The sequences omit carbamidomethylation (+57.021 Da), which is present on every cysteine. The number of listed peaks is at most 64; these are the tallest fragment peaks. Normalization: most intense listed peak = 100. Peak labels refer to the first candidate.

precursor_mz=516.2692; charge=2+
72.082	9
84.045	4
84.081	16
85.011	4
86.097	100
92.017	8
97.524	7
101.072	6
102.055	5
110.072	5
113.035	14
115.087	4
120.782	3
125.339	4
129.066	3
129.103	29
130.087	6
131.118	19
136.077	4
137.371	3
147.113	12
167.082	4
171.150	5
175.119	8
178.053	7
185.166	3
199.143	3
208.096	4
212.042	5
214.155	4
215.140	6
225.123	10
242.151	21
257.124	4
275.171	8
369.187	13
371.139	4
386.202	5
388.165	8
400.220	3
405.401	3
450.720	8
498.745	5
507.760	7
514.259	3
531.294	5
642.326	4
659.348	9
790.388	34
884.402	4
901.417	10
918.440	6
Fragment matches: 147.11 y1 +K | 275.17 y2 +Q | 531.29 y4 +QQ | 659.35 y5 +Q | 790.39 y6 +M | 918.44 y7 +Q | 242.15 b2 +IQ | 129.10 y1-H2O | 130.09 y1-NH3 | 386.20 y3-NH3 | 514.26 y4-NH3 | 642.33 y5-NH3 | 901.42 y7-NH3 | 225.12 b2-NH3 | 214.16 a2 | 507.76 prec-NH3++ | 257.12 internal-QQ | 388.17 internal-QMQ | 84.05 imm. Q-NH3 | 84.08 imm. K-NH3 | 86.10 imm. L/I | 101.07 imm. Q
Shortlist:
#1 IQMQQQQK (0.99)
Modifications: none
Calculated mass: 1030.5230 Da
Error: +0.9 ppm
Share of listed intensity explained: 64%
Bonds covered: 6 of 7
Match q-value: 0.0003
Precursor neutral mass: 1030.524 Da
Order not fixed by the main ion series: none

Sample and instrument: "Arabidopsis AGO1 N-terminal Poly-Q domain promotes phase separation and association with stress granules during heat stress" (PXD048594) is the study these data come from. Biological source: Arabidopsis thaliana. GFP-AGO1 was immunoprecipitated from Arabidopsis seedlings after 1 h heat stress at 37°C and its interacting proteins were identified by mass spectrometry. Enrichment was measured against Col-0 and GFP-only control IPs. Sample details: material: seedlings, GFP immunoprecipitate. The enzyme used for digestion was trypsin. The instrument was Q Exactive Plus.